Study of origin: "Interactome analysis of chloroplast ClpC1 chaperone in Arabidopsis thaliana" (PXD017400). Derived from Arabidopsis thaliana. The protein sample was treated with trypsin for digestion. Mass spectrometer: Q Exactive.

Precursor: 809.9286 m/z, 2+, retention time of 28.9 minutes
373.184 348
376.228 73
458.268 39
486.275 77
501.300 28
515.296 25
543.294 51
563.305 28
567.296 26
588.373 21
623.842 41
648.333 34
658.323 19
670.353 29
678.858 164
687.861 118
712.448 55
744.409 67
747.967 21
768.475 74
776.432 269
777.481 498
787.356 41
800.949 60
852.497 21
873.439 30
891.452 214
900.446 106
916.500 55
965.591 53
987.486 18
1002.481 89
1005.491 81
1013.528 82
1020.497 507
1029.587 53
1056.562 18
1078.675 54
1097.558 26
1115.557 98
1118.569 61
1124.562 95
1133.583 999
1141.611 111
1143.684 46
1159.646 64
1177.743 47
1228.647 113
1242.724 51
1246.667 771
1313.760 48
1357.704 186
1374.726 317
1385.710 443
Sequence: MLQILEDGRLTDSK, probability 99%
Mods: none | Monoisotopic mass: 1617.8396 Da | Precursor error: +1.9 ppm | Explained intensity: 65% | Measured neutral mass: 1617.843 Da | Peptide ends: one end was not made by the enzyme
Marked peaks:
mz,ion
486.275,b4
563.305,y5
567.296,y10++
623.842,y11++
678.858,y12-H2O++
687.861,y12++
744.409,y13++
776.432,y7
873.439,y8-H2O
891.452,y8
900.446,b8
1002.481,y9-H2O
1020.497,y9
1056.562,b9
1133.583,y10
1228.647,y11-H2O
1246.667,y11
1357.704,y12-NH3
1374.726,y12
1385.710,b12